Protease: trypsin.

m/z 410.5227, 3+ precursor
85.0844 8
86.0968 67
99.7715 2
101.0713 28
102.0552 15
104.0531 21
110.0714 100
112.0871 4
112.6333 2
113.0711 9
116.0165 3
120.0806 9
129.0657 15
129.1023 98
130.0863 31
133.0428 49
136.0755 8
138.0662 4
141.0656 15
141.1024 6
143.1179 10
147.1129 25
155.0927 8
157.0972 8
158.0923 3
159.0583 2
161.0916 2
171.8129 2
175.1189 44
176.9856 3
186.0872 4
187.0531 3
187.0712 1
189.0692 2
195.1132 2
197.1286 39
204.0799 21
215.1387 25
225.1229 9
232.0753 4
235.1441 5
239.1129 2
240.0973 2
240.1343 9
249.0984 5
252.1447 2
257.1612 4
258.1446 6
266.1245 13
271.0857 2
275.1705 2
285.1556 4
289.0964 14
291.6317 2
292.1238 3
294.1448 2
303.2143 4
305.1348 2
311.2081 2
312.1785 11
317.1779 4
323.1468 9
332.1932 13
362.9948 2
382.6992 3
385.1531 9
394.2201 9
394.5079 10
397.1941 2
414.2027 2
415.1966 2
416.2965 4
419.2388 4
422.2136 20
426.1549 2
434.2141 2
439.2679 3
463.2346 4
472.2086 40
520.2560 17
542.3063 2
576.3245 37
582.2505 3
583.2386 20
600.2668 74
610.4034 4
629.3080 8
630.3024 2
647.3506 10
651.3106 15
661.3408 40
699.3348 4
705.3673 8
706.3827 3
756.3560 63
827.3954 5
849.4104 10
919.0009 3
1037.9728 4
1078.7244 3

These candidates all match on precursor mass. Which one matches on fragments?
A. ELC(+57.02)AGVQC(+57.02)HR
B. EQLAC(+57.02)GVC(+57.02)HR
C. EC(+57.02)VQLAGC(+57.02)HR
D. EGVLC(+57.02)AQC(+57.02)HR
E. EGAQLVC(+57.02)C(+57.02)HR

Answer A: ELC(+57.02)AGVQC(+57.02)HR.

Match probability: 99%
Peak labels:
  110.0714 imm H
  600.2668 y4
  86.0968 imm L/I
  756.3560 y6
  133.0428 imm C(cam)
  175.1189 y1
  472.2086 y3
  101.0713 imm Q
  215.1387 a2
  583.2386 y4-NH3
  102.0552 a1
  289.0964 internal C(+57.02)AG
  312.1785 y2
  385.1531 b3-H2O
  225.1229 b2-H2O
  827.3954 y7
  699.3348 y5
  285.1556 internal GVQ
  112.0871 imm R-NH3
  292.1238 y4-NH3++
  158.0923 y1-NH3
  414.2027 y7++
  426.1549 internal QC(+57.02)H